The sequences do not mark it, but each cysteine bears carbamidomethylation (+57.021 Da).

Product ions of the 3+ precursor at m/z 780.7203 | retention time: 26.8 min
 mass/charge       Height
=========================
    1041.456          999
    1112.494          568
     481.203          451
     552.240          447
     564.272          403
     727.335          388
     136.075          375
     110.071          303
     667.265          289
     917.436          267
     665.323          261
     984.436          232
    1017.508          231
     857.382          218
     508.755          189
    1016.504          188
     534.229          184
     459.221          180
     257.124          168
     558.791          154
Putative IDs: {"YQQEGTPLVVIAGQEYGTGSSR": "probable"}
Molecular formula: C101H158N28O36; Share of listed intensity explained: 59%; Cleavages seen: 7 of 21; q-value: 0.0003; Neutral mass: 2339.139 Da
Identified fragments:
y6 564.27
y7 727.34
y9 984.44
y10 1041.46
y11 1112.49
b8 917.44
b9 1016.50
internal-QQ 257.12
Imm-Y 136.08
b9+i 1017.51

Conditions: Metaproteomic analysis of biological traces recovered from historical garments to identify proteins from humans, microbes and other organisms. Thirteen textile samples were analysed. Recorded for this sample: material: biological traces on historical clothing; extract: SDS-PAGE single band, trypsin digest. Digestion of the proteins employed trypsin. Data acquired on Orbitrap Astral.